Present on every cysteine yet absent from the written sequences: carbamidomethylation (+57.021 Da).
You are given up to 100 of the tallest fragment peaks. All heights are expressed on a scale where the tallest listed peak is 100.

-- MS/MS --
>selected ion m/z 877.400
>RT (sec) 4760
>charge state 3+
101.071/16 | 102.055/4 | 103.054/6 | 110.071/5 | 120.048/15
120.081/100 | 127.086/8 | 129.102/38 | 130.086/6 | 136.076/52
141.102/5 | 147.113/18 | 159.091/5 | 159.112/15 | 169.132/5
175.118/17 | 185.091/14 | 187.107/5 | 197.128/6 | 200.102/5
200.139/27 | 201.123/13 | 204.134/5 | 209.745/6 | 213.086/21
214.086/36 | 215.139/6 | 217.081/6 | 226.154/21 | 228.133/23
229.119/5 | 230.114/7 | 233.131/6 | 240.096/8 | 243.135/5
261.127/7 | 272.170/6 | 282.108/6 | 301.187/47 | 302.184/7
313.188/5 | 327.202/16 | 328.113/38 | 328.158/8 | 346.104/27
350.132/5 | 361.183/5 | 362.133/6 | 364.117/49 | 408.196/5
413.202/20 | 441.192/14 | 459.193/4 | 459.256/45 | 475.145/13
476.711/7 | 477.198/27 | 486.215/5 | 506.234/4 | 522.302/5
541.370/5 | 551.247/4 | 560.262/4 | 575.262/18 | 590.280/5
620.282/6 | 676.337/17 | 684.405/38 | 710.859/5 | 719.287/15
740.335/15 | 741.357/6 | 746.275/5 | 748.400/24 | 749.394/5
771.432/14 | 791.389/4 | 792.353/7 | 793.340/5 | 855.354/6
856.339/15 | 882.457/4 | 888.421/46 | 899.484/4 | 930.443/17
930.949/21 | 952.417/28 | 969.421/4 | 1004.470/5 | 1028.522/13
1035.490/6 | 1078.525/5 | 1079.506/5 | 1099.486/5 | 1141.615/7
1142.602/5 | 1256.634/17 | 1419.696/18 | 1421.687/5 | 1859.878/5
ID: DTM(ox)LFM(ox)PDDIYDLEQSPKPSQK
Estimated probability: 99%
Molecular formula: C114H176N26O41S2 | Intensity explained: 49% | Species: Phaeodactylum tricornutum | Precursor neutral mass: 2629.178 Da | Stretches of unproven order: D1-T2, F5-M6, P7-I10, P17-K18, P19-Q21
Identified fragments: y1 147.113, y4 459.256, y6 684.405, y7 771.432, y8 899.484, y9 1028.522, y10 1141.615, y11 1256.634, y12 1419.696, y16 1859.878, y16^2+ 930.443, b2 217.081, b3 364.117, b4 477.198, y1-18 129.102, y1-17 130.086, y8-17 882.457, b3-18 346.104, b4-64 413.202, b4-18 459.193, int(SPK) 313.188, int(PDD) 328.113, int(M(ox)LF) 408.196, int(PDDI) 441.192, int(M(ox)PDD) 475.145, int(DLEQ) 486.215, int(PDDIYD) 719.287, Q immonium 101.071, E immonium 102.055, F immonium 120.081, Y immonium 136.076, y16^2+ M+1 930.949

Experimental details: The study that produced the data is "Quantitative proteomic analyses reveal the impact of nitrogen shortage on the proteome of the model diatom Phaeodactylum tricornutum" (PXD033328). organism=Phaeodactylum tricornutum. The study provides a reference proteome of the model diatom Phaeodactylum tricornutum under nitrogen shortage. Cells were grown for 7 days in triplicate flasks in nitrogen-rich (10N10P) or nitrate-free (00N10P) artificial seawater medium, and proteomes were compared by label-free quantitative proteomics. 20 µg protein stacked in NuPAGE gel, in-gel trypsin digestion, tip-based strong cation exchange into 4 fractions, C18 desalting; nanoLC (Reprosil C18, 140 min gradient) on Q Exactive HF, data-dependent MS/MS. Recorded for this sample: strain: Pt1 CCMP2561; material: cells; time: 7 days. Proteins were proteolysed with trypsin. Mass spectrometer Q Exactive HF, fragmentation HCD.